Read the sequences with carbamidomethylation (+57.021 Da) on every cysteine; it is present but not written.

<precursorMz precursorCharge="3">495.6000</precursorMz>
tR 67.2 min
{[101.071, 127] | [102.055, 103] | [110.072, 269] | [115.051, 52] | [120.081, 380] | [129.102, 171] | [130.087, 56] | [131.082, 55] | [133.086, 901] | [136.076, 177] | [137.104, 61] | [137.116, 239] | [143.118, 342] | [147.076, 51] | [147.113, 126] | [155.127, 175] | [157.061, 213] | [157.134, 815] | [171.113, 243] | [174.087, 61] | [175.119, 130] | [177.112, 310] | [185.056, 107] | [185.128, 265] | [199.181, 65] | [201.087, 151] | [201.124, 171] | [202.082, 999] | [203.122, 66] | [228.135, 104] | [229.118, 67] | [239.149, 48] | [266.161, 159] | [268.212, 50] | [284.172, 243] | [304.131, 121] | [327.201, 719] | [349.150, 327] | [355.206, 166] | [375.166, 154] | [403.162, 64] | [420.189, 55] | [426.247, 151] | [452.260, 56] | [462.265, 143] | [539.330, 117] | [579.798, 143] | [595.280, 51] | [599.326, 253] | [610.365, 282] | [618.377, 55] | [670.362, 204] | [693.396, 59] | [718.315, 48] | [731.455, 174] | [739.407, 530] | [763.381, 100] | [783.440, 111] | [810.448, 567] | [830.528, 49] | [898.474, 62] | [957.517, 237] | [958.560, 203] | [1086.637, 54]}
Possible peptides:
- (ac)-RKSNFAEALAAHK (0.90)
Mods: acetylation on the N-terminus | Elemental formula: C65H105N21O19 | Theoretical neutral mass: 1483.7896 Da | Error: -7.7 ppm | Matched intensity: 37% | Backbone bonds with an ion: 10 of 12 | Protein: Protein disulfide-isomerase (P4HB, P07237) | Position in protein: 30-42
Peak annotations: imm(E) at 102.055; imm(H) at 110.072; imm(F) at 120.081; y1-H2O at 129.102; y1-NH3 at 130.087; y1 at 147.113; y2-H2O at 266.161; y2 at 284.172; int(ALAA) at 327.201; int(SNF) at 349.150; y3 at 355.206; int(SNFA) at 420.189; y4 at 426.247; y5 at 539.330; y11^2+ at 579.798; y6 at 610.365; y7 at 739.407; y8 at 810.448; y9 at 957.517

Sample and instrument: This sample is of Homo sapiens origin. Fragmentation was done with HCD.